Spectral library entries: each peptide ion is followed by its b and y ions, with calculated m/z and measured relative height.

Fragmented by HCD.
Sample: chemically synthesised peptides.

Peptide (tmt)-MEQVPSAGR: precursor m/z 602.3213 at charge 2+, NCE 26
175.119 <220> [y1] 232.140 <50> [y2] 361.211 <280> [b1]
487.262 <370> [y5] 490.253 <400> [b2] 586.331 <110> [y6]
618.312 <270> [b3] 714.389 <290> [y7] 717.380 <999> [b4]
843.432 <350> [y8] 901.465 <150> [b6] 972.502 <120> [b7]
1029.524 <270> [b8]

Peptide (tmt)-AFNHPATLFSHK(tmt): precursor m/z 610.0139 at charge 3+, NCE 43
257.171 <110> [y2++] 300.687 <70> [y3++] 301.207 <190> [b1]
350.192 <360> [b4++] 374.221 <40> [y4++] 376.276 <559> [y1]
398.719 <60> [b5++] 430.763 <10> [y5++] 434.237 <130> [b6++]
448.276 <260> [b2] 484.761 <40> [b7++] 513.335 <290> [y2]
562.319 <999> [b3] 565.332 <10> [y8++] 600.367 <340> [y3]
699.378 <500> [b4] 747.435 <200> [y4] 796.430 <10> [b5]
860.519 <60> [y5] 961.567 <40> [y6] 1032.604 <20> [y7]
1129.657 <30> [y8]

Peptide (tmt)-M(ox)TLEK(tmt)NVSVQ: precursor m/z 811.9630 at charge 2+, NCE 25
147.076 <70> [y1] 246.145 <20> [y2] 333.177 <10> [y3]
377.206 <70> [b1] 478.253 <20> [b2] 539.323 <50> [b5++]
591.337 <30> [b3] 596.344 <70> [b6++] 645.878 <340> [b7++]
689.394 <380> [b8++] 720.380 <60> [b4] 738.928 <999> [b9++]
903.546 <70> [y6] 1032.589 <40> [y7] 1145.673 <30> [y8]
1246.720 <40> [y9]

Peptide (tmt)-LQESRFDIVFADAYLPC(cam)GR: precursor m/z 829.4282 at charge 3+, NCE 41
175.119 <270> [y1] 232.140 <110> [y2] 343.254 <220> [b1]
392.171 <40> [y3] 422.248 <130> [b5++] 471.313 <200> [b2]
489.224 <519> [y4] 553.296 <999> [b7++] 585.274 <70> [y10++]
600.355 <250> [b3] 602.308 <160> [y5] 609.838 <120> [b8++]
659.372 <220> [b9++] 687.387 <70> [b4] 732.906 <110> [b10++]
765.371 <110> [y6] 768.425 <70> [b11++] 825.938 <589> [b12++]
836.408 <649> [y7] 861.457 <170> [b13++] 943.965 <90> [y16++]
951.435 <170> [y8] 1022.472 <110> [y9] 1105.584 <70> [b7]
1169.541 <130> [y10] 1268.609 <70> [y11] 1381.693 <90> [y12]
1496.720 <40> [y13]

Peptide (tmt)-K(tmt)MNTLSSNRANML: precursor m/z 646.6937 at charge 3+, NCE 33
132.102 <250> [y1] 263.142 <250> [y2] 294.218 <541> [b1++]
359.738 <333> [b2++] 416.759 <791> [b3++] 467.283 <999> [b4++]
523.825 <999> [b5++] 567.341 <624> [b6++] 587.428 <166> [b1]
604.324 <208> [y5] 610.857 <375> [b7++] 667.879 <416> [b8++]
805.398 <250> [y7] 838.469 <333> [b11++] 1005.515 <375> [y9]
1106.562 <166> [y10] 1351.646 <166> [y12]

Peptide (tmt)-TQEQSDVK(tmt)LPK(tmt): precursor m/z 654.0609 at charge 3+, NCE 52
331.218 <599> [b1] 376.276 <529> [y1] 459.276 <350> [b2]
472.339 <60> [y4++] 473.328 <999> [y2] 521.873 <20> [y5++]
586.413 <90> [y3] 588.319 <280> [b3] 687.885 <10> [b8++]
716.378 <150> [b4] 803.410 <50> [b5] 918.437 <430> [b6]
1017.505 <60> [b7]

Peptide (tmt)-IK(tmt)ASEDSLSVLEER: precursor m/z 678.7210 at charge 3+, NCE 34
175.119 <464> [y1] 304.162 <749> [y2] 343.254 <107> [b1]
350.760 <107> [b2++] 386.278 <107> [b3++] 429.794 <143> [b4++]
433.204 <71> [y3] 494.316 <178> [b5++] 546.288 <71> [y4]
551.829 <999> [b6++] 595.345 <321> [b7++] 645.357 <71> [y5]
651.887 <321> [b8++] 695.403 <606> [b9++] 732.389 <178> [y6]
744.937 <214> [b10++] 801.479 <143> [b11++] 845.473 <36> [y7]
846.454 <143> [y13++] 866.001 <178> [b12++] 930.522 <71> [b13++]
932.505 <250> [y8] 1047.532 <71> [y9]

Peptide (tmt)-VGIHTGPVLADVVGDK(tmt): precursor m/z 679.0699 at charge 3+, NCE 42
318.705 <430> [b4++] 329.239 <110> [b1] 369.229 <300> [b5++]
376.276 <999> [y1] 386.260 <430> [b2] 397.740 <709> [b6++]
446.266 <839> [b7++] 491.303 <180> [y2] 495.800 <719> [b8++]
499.344 <949> [b3] 548.324 <879> [y3] 552.342 <170> [b9++]
587.861 <70> [b10++] 636.403 <420> [b4] 645.374 <260> [b11++]
647.393 <500> [y4] 737.451 <140> [b5] 746.461 <160> [y5]
794.472 <190> [b6] 861.488 <140> [y6] 932.525 <130> [y7]
990.593 <20> [b8] 1045.609 <50> [y8] 1289.741 <10> [b11]

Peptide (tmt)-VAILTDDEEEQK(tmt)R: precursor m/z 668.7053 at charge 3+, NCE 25
175.119 <260> [y1] 329.239 <400> [b1] 330.721 <260> [y3++]
395.243 <280> [y4++] 400.276 <160> [b2] 459.764 <320> [y5++]
513.360 <200> [b3] 524.285 <999> [y6++] 581.799 <749> [y7++]
626.444 <140> [b4] 639.312 <40> [y8++] 689.836 <90> [y9++]
727.492 <80> [b5] 746.378 <120> [y10++] 802.920 <70> [y11++]
838.439 <390> [y12++] 842.518 <330> [b6] 915.498 <110> [b12++]
957.545 <280> [b7] 1086.588 <60> [b8]

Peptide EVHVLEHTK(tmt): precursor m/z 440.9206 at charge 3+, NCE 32
307.695 <410> [y3++] 366.177 <200> [b3] 372.216 <80> [y4++]
376.276 <569> [y1] 422.719 <60> [b7++] 428.758 <210> [y5++]
465.246 <80> [b4] 477.323 <999> [y2] 478.292 <340> [y6++]
546.822 <380> [y7++] 578.330 <50> [b5] 596.356 <100> [y8++]
614.382 <170> [y3] 707.372 <60> [b6] 743.425 <110> [y4]
856.509 <200> [y5]